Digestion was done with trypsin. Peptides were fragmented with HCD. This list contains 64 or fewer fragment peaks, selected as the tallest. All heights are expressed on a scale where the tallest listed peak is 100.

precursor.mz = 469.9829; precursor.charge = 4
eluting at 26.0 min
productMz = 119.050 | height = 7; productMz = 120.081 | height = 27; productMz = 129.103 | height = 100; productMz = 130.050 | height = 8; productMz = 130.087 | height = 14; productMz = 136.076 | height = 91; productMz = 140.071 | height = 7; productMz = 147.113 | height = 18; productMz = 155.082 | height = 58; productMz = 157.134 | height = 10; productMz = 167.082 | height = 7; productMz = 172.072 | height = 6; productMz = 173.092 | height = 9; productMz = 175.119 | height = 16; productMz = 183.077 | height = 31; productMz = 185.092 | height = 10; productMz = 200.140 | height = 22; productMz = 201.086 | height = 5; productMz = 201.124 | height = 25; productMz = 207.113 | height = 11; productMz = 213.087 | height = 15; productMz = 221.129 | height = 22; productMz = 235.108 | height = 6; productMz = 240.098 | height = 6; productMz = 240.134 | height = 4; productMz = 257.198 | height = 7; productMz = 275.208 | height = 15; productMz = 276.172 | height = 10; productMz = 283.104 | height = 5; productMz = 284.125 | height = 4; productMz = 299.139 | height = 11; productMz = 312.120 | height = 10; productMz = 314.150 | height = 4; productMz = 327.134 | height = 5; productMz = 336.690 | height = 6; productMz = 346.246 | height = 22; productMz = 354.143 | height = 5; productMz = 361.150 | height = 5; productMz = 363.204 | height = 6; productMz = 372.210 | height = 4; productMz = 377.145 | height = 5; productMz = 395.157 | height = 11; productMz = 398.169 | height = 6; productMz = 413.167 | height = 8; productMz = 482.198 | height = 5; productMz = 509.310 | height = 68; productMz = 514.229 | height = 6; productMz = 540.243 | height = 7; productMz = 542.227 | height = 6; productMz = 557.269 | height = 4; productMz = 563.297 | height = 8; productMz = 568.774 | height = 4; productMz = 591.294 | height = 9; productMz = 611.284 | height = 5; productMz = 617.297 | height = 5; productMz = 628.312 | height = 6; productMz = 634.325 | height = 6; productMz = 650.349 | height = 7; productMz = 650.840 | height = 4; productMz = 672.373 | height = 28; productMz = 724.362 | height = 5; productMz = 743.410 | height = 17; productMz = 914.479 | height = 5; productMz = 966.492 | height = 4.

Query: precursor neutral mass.
With 1.00728 as the proton mass, (m/z − 1.00728) × 4 = 1875.902 Da.

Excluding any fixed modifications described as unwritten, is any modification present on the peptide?
Nope.

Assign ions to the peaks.
m/z 147.113: y1
m/z 275.208: y2
m/z 346.246: y3
m/z 509.310: y4
m/z 672.373: y5
m/z 336.690: y5++
m/z 743.410: y6
m/z 372.210: y6++
m/z 914.479: y8
m/z 201.086: b2
m/z 129.103: y1-H2O
m/z 130.087: y1-NH3
m/z 257.198: y2-H2O
m/z 183.077: b2-H2O
m/z 312.120: b3-H2O
m/z 413.167: b4-H2O
m/z 173.092: a2
m/z 172.072: internal GN
m/z 200.140: internal AK
m/z 207.113: internal AY-CO
m/z 235.108: internal AY
m/z 276.172: internal FK
m/z 299.139: internal YY-CO
m/z 327.134: internal YY
m/z 363.204: internal YAK
m/z 398.169: internal AYY
m/z 120.081: imm(F)
m/z 136.076: imm(Y)

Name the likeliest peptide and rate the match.
EAETFKEQGNAYYAKK
Reliability: 99%
Other candidates: -

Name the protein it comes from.
DnaJ homolog subfamily C member 7 (DNAJC7, Q99615), residues 27 to 42.

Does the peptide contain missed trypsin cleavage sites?
Cleavage was missed after K6 and K15, for a total of 2.